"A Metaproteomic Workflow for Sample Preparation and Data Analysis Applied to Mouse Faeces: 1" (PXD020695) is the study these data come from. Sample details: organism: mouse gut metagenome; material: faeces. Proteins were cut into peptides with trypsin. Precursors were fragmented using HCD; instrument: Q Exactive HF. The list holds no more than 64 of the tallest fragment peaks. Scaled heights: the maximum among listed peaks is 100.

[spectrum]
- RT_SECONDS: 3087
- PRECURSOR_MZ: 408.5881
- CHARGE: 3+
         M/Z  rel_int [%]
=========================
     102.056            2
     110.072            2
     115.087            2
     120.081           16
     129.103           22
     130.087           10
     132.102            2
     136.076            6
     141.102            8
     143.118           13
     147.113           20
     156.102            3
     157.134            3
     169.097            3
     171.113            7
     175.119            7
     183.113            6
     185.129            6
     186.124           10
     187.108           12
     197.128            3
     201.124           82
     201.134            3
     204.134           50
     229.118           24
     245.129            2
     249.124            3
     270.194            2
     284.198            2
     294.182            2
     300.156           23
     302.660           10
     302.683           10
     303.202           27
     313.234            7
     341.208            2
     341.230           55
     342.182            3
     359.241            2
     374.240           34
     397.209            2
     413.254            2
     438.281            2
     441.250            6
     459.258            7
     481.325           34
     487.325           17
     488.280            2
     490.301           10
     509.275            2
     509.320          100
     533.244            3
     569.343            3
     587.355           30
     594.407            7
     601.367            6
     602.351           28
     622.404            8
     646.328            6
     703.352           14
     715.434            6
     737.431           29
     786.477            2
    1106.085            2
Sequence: RIAPALDIAVGK, probability 0.98
Chemical formula: C55H98N16O15
Calculated mass: 1222.7398 Da
Intensity explained: 79%
Cleavages seen: 10 of 11
What each peak is: {"y1": 147.11, "y2": 204.13, "y3": 303.20, "y4": 374.24, "y5": 487.33, "y6": 602.35, "y7": 715.43, "y8": 786.48, "b2": 270.19, "b3": 341.23, "b4": 438.28, "b5": 509.32, "b6": 622.40, "b7": 737.43, "y1-H2O": 129.10, "y1-NH3": 130.09, "y2-H2O": 186.12, "y2-NH3": 187.11, "a3": 313.23, "a5": 481.33, "a6": 594.41, "internal-AP-CO": 141.10, "internal-AV-CO": 143.12, "internal-IA-CO": 157.13, "internal-AP": 169.10, "internal-AV": 171.11, "internal-IA": 185.13, "internal-LD-CO": 201.12, "internal-LD": 229.12, "internal-IAV": 284.20, "internal-ALD": 300.16, "internal-PALD": 397.21}